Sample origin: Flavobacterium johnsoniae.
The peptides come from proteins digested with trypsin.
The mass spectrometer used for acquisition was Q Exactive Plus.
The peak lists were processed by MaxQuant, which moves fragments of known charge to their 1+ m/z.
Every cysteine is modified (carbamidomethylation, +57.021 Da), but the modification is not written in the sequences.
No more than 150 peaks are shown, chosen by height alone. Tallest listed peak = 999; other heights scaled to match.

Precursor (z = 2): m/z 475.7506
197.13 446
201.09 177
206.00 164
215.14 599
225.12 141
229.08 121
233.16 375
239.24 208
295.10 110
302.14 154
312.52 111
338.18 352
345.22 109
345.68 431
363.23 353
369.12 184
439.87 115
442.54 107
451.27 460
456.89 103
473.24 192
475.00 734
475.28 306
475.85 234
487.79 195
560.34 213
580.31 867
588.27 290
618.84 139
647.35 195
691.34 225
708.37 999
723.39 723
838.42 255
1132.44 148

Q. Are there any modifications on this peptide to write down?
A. None to report.

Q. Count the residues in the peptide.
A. Peptide length = 7 residues.

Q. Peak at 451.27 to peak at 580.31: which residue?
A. Subtraction gives 129.04, which matches the residue mass of glutamate (E) (129.04).

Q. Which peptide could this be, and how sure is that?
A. EIQEIYR
Assignment confidence: high, 99%

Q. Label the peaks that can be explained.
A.
  338.18 y2
  451.27 y3
  580.31 y4
  708.37 y5
  691.34 y5-NH3
  345.68 y5-H2O^2
  225.12 b2-H2O
  215.14 a2

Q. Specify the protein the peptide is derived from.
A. Acyl-[acyl-carrier-protein]--UDP-N-acetylglucosamine O-acyltransferase (BKM63_17820, A0A1J7CGQ7), residues 207 to 213; the same sequence is also encoded elsewhere (other genes: 1).

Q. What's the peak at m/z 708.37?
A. The peak at m/z 708.37 is y5: the last 5 residues (QEIYR), charge 1+.

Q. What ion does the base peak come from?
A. The peak at m/z 708.37 belongs to y5, i.e. the last 5 residues (QEIYR), charge 1+.

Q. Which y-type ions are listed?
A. y2, y3, y4 and y5.